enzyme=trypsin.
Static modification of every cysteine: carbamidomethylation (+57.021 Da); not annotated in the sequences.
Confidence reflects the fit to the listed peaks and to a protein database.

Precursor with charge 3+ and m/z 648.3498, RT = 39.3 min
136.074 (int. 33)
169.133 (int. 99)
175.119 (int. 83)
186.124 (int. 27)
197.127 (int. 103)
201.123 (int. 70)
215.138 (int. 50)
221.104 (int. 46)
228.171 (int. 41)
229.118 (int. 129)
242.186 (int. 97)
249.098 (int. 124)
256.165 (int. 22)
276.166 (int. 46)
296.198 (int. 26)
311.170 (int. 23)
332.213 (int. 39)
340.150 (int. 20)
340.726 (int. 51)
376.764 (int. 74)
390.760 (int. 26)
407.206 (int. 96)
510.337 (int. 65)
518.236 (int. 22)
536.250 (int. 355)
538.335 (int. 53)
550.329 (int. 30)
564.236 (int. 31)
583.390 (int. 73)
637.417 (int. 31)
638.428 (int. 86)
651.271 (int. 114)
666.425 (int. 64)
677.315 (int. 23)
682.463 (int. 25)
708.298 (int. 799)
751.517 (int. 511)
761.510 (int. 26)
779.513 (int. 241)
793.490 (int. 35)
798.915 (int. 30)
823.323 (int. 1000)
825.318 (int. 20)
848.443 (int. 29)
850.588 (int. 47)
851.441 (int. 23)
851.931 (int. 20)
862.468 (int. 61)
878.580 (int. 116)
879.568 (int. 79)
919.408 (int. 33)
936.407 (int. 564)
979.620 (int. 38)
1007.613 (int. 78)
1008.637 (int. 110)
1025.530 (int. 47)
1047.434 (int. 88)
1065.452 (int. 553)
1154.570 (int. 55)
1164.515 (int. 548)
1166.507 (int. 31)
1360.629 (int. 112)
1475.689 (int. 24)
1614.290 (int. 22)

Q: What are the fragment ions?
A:
- 169.133: internal PV-CO
- 175.119: y1
- 197.127: internal PV
- 201.123: internal VE-CO
- 228.171: internal KV
- 229.118: internal VE
- 242.186: b2
- 276.166: y2
- 296.198: internal PVV
- 311.170: internal NPV
- 332.213: b6-NH3^2+
- 340.726: b6^2+
- 407.206: y3
- 518.236: y4-H2O
- 536.250: y4
- 583.390: b5
- 651.271: y5
- 708.298: y6
- 751.517: a7
- 761.510: b7-H2O
- 779.513: b7
- 823.323: y7
- 850.588: a8
- 878.580: b8
- 936.407: y8
- 1007.613: b9
- 1047.434: y9-H2O
- 1065.452: y9
- 1164.515: y10
- 1360.629: y12

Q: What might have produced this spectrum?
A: IKVKNPVVELDGDEMTR
Posterior probability: 99%

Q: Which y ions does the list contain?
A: y1, y2, y3, y4, y5, y6, y7, y8, y9, y10 and y12.

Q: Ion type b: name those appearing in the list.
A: b2, b5, b6, b7, b8 and b9.

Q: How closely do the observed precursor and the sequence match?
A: Referenced to the computed m/z of 648.3471, the error is +4.2 ppm.